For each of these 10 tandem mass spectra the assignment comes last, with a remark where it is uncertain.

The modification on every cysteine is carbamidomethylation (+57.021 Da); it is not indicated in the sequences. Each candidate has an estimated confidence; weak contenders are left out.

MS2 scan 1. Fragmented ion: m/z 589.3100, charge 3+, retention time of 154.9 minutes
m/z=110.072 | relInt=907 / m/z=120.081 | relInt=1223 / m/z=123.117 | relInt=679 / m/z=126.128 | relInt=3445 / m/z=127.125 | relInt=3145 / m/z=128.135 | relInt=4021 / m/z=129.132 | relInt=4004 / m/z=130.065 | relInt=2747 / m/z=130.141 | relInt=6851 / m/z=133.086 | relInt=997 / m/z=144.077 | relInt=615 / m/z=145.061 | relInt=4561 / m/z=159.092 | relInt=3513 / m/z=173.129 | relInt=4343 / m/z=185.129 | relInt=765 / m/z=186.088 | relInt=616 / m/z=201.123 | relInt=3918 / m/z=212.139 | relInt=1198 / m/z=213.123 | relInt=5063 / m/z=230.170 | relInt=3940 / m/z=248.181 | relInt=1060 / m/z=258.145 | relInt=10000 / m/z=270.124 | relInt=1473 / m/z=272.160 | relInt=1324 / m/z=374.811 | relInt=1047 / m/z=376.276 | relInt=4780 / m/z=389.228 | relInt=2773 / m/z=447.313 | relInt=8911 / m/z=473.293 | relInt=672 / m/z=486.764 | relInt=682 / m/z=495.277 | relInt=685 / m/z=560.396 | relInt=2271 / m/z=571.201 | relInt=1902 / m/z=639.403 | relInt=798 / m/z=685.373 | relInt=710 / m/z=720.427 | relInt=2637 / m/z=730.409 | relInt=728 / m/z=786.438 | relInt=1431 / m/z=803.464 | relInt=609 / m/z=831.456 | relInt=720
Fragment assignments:
mz,ion
120.08,immonium F
145.06,a(1)
Putative IDs:
* [Carbamyl]-Q[Deamidated]TEQFVRICLAKKT (very low, 25%)
* [Carbamyl]-QTEQ[Deamidated]FVRICLAKKT (very low, 20%)
* [Carbamyl]-QTEQFVRICLAKKT at M+1 (very low, 10%)
Measured neutral mass: 1764.908 Da

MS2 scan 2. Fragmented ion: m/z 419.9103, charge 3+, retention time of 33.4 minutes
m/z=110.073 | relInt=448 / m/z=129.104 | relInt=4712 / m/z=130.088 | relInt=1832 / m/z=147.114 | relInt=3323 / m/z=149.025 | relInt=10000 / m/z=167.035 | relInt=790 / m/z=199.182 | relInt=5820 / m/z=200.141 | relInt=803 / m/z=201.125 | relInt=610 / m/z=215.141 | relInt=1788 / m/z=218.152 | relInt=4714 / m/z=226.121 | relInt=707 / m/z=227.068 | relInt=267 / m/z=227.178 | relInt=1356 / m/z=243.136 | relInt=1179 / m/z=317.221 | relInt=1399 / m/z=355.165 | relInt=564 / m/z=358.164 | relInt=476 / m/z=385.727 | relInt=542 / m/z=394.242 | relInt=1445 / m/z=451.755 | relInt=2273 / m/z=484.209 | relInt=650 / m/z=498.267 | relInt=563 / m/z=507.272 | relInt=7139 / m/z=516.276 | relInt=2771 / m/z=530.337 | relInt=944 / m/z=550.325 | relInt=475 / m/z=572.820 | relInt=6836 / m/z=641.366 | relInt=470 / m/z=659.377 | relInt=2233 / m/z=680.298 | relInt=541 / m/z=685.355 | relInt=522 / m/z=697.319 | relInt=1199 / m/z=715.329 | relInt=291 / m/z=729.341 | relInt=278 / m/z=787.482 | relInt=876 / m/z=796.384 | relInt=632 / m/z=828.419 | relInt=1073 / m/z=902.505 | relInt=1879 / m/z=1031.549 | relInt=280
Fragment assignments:
mz,ion
129.10,y(1)-H2O
130.09,y(1)-NH3
147.11,y(1)
199.18,a(2)
200.14,y(2)-H2O
201.13,y(2)-NH3
215.14,internal LE-CO
218.15,y(2)
227.18,b(2)
243.14,internal LE
317.22,y(3)
358.16,internal LED
385.73,y(7)-NH3^2
394.24,y(7)^2
451.76,y(8)^2
507.27,y(9)-H2O^2
516.28,y(9)^2
530.34,y(5)
572.82,y(10)^2
641.37,y(6)-H2O
659.38,y(6)
787.48,y(7)
902.51,y(8)
1031.55,y(9)
Putative IDs:
* ILEDKENVVAK (high, 99%)
PTMs: none; Theoretical neutral mass: 1256.6976 Da; Taxon: Homo sapiens; Measured neutral mass: 1256.709 Da; Residues whose order the peaks leave open: N7-V8

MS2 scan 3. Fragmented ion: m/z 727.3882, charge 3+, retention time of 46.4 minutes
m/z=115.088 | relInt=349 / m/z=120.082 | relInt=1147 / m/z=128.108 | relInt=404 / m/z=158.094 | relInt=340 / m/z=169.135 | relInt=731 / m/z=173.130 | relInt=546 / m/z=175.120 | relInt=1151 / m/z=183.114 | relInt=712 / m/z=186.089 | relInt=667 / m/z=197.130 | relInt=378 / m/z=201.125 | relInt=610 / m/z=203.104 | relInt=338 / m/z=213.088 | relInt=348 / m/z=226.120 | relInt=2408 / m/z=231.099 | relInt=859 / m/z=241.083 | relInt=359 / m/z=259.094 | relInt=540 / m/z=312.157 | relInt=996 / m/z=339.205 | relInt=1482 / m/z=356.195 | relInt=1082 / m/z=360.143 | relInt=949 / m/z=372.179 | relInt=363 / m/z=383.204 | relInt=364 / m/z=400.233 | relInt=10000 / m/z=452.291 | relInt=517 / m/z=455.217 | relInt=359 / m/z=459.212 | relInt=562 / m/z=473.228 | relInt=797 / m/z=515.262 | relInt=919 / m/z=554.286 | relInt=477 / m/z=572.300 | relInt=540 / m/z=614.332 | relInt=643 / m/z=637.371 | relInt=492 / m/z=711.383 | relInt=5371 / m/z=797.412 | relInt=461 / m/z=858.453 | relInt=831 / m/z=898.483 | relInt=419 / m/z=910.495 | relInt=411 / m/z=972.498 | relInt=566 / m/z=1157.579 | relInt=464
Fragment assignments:
mz,ion
120.08,immonium F
158.09,y(1)-NH3
169.14,internal PV-CO
173.13,a(2)
175.12,y(1)
183.11,b(2)-H2O
186.09,internal NA
197.13,internal PV
201.13,b(2)
203.10,internal TE-CO
213.09,internal DP
226.12,internal PQ
231.10,internal TE
241.08,internal EE-H2O
259.09,internal EE
312.16,b(3)-H2O
339.21,internal LPQ
356.20,y(6)^2
360.14,internal TEE
372.18,internal EEL
383.20,y(3)-NH3
400.23,y(3)
452.29,internal LPQL
459.21,b(4)
473.23,internal TEEL
515.26,y(4)
554.29,b(5)-H2O
572.30,b(5)
614.33,y(5)
637.37,internal PQLINA
711.38,y(6)
797.41,b(7)
858.45,y(7)
910.50,b(8)
972.50,y(8)
1157.58,y(10)
Putative IDs:
* VTEELPQLINANFPVDPQR (high, 99%)
PTMs: none; Theoretical neutral mass: 2179.1273 Da; Taxon: Homo sapiens; Measured neutral mass: 2179.143 Da; Residues whose order the peaks leave open: V1-T2, P6-Q7, N10-A11, P17-Q18

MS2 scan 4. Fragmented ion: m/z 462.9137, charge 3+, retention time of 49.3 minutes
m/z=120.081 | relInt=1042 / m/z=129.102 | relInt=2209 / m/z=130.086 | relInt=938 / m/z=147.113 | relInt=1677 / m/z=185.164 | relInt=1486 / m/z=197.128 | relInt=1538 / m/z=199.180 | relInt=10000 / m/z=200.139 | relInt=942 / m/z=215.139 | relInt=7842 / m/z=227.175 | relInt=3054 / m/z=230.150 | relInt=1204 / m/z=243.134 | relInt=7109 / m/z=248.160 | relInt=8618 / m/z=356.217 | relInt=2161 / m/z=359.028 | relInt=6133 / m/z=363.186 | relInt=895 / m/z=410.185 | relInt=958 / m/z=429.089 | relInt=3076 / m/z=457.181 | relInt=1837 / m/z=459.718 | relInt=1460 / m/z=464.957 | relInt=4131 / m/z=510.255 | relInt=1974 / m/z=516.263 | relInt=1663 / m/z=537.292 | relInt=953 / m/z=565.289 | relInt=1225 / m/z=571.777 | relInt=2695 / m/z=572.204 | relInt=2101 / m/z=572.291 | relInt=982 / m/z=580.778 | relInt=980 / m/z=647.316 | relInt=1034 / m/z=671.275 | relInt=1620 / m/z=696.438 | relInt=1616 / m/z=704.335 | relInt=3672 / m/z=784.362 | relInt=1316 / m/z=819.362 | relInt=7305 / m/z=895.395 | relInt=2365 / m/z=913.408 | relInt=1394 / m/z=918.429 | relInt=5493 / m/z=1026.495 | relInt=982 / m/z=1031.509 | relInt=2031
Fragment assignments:
mz,ion
120.08,immonium F
129.10,y(1)-H2O
130.09,y(1)-NH3
147.11,y(1)
199.18,a(2)
215.14,internal LE-CO
227.18,b(2)
230.15,y(2)-H2O
243.13,internal LE
248.16,y(2)
356.22,b(3)
363.19,y(3)
410.19,y(7)^2
457.18,internal DGHF
459.72,y(8)^2
510.26,y(4)
516.26,y(9)^2
571.78,y(10)-H2O^2
580.78,y(10)^2
647.32,y(5)
704.34,y(6)
819.36,y(7)
918.43,y(8)
1031.51,y(9)
Putative IDs:
* ILELVDGHFDTK (high, 99%)
PTMs: none; Theoretical neutral mass: 1385.7191 Da; Taxon: Homo sapiens; Measured neutral mass: 1385.719 Da; Residues whose order the peaks leave open: none

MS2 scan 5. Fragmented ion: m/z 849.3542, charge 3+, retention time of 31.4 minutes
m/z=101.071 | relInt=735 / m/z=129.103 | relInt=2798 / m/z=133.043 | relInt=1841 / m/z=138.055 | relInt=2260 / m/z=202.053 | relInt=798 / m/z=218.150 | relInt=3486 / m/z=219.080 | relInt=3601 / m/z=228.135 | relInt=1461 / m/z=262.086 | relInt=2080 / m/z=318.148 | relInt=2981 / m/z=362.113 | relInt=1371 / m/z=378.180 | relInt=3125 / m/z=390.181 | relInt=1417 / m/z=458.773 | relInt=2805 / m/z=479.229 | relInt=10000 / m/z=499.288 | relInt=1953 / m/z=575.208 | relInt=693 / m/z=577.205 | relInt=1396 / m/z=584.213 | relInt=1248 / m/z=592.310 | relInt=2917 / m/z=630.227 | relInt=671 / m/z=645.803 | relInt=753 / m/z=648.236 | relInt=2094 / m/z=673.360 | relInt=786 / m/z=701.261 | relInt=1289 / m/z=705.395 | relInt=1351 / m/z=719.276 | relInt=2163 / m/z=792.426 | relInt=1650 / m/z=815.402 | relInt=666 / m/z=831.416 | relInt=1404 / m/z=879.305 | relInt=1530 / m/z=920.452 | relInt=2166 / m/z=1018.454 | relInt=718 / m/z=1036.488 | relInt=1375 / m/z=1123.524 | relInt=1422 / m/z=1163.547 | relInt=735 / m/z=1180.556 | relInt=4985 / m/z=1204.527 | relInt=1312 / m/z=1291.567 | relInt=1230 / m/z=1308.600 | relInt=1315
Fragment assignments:
mz,ion
101.07,immonium Q
133.04,immonium C(cam)
218.15,y(2)
262.09,internal TC
362.11,b(4)
378.18,y(3)
390.18,internal TCK
479.23,y(4)
577.21,b(6)
592.31,y(5)
630.23,b(7)-H2O
645.80,y(12)-H2O^2
648.24,b(7)
701.26,b(8)-H2O
705.40,y(6)
719.28,b(8)
792.43,y(7)
879.31,b(9)
1036.49,y(9)
1123.52,y(10)
1180.56,y(11)
1291.57,y(12)-NH3
1308.60,y(12)
Putative IDs:
* GGSCSQAACSNSAQGSDESLITCKA (high, 99%)
PTMs: only the fixed ones; Theoretical neutral mass: 2545.0479 Da; Taxon: Homo sapiens; Measured neutral mass: 2545.041 Da; Residues whose order the peaks leave open: G1-C4, S5-Q6, S10-A13, D17-E18, K24-A25

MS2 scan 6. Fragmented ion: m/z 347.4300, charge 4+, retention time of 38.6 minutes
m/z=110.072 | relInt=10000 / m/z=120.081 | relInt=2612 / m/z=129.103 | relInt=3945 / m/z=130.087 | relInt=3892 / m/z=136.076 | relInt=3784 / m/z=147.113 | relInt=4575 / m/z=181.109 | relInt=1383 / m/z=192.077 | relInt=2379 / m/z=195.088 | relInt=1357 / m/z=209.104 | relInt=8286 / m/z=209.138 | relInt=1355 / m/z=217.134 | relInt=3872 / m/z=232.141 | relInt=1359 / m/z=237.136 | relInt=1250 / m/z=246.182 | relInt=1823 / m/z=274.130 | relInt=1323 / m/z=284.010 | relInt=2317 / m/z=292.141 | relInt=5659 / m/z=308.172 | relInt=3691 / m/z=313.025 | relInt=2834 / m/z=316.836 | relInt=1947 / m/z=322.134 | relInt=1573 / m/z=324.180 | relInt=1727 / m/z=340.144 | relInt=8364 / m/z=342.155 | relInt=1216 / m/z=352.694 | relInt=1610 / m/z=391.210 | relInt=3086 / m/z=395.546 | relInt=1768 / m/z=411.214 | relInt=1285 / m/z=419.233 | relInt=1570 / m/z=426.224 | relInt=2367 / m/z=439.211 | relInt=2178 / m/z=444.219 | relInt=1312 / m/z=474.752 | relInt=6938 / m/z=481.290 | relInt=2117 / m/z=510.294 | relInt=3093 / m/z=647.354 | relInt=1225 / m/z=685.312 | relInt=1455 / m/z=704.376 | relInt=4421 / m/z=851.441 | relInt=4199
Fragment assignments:
mz,ion
110.07,immonium H
120.08,immonium F
129.10,y(1)-H2O
130.09,y(1)-NH3
136.08,immonium Y
147.11,y(1)
181.11,internal AH-CO
195.09,internal GH
209.10,internal AH
209.14,internal HV-CO
237.14,internal HV
246.18,y(2)
308.17,internal AHV
316.84,y(8)^3
322.13,b(3)-H2O
324.18,y(5)^2
340.14,b(3)
342.16,internal FGH
352.69,y(6)^2
395.55,y(10)^3
426.22,y(7)^2
439.21,b(4)
474.75,y(8)^2
510.29,y(4)
647.35,y(5)
704.38,y(6)
851.44,y(7)
Putative IDs:
* MAHVPFGHYTVK (high, 99%)
PTMs: none; Theoretical neutral mass: 1385.6914 Da; Taxon: Homo sapiens; Measured neutral mass: 1385.691 Da; Residues whose order the peaks leave open: M1-A2, Y9-T10

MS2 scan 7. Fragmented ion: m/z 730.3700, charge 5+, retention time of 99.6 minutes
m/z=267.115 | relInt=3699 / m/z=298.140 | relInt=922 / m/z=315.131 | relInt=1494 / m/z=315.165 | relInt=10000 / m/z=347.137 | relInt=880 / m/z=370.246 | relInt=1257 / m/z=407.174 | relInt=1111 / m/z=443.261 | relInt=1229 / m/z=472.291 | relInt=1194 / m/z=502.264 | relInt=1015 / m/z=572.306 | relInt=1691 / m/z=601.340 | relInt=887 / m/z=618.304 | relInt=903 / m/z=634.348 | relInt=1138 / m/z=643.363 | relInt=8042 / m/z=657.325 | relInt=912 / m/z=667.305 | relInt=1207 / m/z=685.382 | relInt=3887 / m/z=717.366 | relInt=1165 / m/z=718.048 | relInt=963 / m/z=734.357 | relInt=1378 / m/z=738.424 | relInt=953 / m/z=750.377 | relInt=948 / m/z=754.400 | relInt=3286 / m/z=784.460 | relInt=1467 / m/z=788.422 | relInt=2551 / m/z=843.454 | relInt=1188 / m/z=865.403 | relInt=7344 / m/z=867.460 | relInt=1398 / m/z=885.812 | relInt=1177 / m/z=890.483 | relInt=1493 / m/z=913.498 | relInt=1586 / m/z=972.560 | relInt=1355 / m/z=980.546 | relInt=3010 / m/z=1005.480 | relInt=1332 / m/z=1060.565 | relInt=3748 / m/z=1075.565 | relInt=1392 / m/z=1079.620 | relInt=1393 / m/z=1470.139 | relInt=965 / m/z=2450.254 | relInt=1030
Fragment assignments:
mz,ion
298.14,y(3)-NH3
315.17,y(3)
347.14,internal MNT
370.25,b(3)
407.17,internal QMF
443.26,y(4)
502.26,internal PKFE
572.31,y(5)
634.35,y(11)-H2O^2
643.36,y(11)^2
667.31,b(12)-H2O^2
685.38,y(6)
717.37,y(18)^3
750.38,internal PTFKFE
784.46,y(7)
913.50,y(8)
1005.48,b(9)
1060.57,y(9)
1075.57,y(18)^2
Putative IDs:
* LKQMFGNADMNTFPTFKFEDPKFEVIEKPQA (fairly high, 90%)
PTMs: none; Theoretical neutral mass: 3646.7840 Da; Taxon: Homo sapiens; Measured neutral mass: 3646.814 Da; Residues whose order the peaks leave open: L1-Q3, M4-D9, M10-F13, P14-D20, P21-K22, P29-A31

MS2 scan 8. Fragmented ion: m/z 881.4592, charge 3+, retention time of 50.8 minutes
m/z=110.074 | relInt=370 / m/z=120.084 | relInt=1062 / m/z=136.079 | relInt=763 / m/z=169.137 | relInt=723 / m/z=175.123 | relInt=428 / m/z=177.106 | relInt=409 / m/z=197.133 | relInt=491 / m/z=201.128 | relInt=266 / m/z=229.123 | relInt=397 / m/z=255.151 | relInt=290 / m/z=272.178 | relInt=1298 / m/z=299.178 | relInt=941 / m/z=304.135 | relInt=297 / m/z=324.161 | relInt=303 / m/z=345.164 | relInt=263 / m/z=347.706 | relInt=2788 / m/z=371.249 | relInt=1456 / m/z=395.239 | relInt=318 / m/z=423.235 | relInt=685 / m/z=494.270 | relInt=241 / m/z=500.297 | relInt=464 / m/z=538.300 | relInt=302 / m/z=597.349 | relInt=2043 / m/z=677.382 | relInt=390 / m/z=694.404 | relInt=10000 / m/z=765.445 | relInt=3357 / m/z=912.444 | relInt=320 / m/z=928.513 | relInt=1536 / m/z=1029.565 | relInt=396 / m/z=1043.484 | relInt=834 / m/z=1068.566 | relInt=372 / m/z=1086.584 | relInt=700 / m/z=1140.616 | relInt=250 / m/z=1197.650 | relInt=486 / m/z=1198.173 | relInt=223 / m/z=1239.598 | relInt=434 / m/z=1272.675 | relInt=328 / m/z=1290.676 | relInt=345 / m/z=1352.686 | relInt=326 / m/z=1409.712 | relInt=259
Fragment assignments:
mz,ion
912.44,b(8)
1043.48,b(9)
1239.60,b(11)
1352.69,b(12)
1409.71,b(13)
Putative IDs:
* VKLN[Deamidated]DGHFMPVLGFGTYAPPEVPR (low, 60%)
Measured neutral mass: 2641.356 Da

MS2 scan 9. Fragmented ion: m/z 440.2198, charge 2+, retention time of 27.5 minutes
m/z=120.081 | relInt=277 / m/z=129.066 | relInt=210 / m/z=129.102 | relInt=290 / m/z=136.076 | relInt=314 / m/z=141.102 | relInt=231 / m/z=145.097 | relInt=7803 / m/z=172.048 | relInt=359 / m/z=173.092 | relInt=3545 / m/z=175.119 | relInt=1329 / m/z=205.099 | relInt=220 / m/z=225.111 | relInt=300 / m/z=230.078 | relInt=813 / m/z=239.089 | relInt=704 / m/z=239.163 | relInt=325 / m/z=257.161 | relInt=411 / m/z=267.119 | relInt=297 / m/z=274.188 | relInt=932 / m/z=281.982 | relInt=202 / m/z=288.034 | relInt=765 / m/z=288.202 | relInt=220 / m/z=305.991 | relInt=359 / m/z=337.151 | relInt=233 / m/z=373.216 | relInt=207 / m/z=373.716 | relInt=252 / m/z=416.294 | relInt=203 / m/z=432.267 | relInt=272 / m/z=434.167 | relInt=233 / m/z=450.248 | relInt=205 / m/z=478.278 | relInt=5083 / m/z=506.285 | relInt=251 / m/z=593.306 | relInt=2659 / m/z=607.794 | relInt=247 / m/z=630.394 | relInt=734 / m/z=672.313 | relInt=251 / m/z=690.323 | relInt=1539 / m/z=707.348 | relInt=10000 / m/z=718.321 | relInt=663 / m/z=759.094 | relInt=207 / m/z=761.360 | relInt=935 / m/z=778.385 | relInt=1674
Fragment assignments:
mz,ion
120.08,immonium F
145.10,a(2)
173.09,b(2)
175.12,y(1)
205.10,internal GF
230.08,internal ND
257.16,y(2)-NH3
274.19,y(2)
434.17,internal NDGF
478.28,y(4)
593.31,y(5)
690.32,y(6)-NH3
707.35,y(6)
761.36,y(7)-NH3
778.39,y(7)
Putative IDs:
* TANDGFVR (high, 99%)
PTMs: none; Theoretical neutral mass: 878.4246 Da; Measured neutral mass: 878.425 Da; Residues whose order the peaks leave open: G5-F6

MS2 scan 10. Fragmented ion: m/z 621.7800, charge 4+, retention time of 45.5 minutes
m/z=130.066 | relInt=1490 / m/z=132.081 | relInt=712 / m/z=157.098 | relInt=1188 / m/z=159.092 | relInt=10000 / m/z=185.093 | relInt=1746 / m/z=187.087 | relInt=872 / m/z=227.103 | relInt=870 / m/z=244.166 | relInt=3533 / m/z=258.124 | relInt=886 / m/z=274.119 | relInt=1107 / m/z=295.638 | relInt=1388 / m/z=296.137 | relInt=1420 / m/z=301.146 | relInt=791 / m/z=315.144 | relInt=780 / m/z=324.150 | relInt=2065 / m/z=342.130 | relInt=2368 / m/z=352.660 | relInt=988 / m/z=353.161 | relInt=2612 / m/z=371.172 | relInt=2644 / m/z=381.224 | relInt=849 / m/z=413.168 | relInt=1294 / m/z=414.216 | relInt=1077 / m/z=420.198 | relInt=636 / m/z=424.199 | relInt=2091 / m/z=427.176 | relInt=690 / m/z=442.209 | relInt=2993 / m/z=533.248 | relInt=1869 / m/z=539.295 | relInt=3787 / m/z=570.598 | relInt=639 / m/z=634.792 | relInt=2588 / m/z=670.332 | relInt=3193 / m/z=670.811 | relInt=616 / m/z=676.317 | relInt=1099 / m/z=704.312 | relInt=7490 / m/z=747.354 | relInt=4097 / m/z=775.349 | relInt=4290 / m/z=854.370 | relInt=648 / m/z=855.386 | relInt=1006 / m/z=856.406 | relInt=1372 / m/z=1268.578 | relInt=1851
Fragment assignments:
mz,ion
157.10,internal PS-CO
159.09,immonium W
185.09,internal PS
227.10,internal PE
244.17,y(2)
258.12,b(5)-H2O^2
274.12,internal SW
295.64,b(6)^2
296.14,internal GTH
315.14,b(7)-H2O^2
324.15,b(7)^2
342.13,internal PED
352.66,b(8)^2
353.16,internal PSW-H2O
371.17,internal PSW
381.22,y(3)
413.17,internal APED
420.20,y(7)-NH3^2
427.18,internal MGTH
442.21,internal APSW
533.25,b(5)
539.30,y(5)
570.60,y(15)^3
634.79,y(11)^2
670.33,y(6)
676.32,a(8)
704.31,b(8)
747.35,a(9)
775.35,b(9)
855.39,y(15)^2
1268.58,y(11)
Putative IDs:
* RGFGDGGGAPSWAPEDAWMGTHPK (fairly high, 90%)
PTMs: none; Theoretical neutral mass: 2483.1077 Da; Taxon: Homo sapiens; Measured neutral mass: 2483.091 Da; Residues whose order the peaks leave open: R1-D5, P10-A13, P14-W18, G20-T21, P23-K24

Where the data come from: The sample comes from Homo sapiens. Acquired with HCD fragmentation.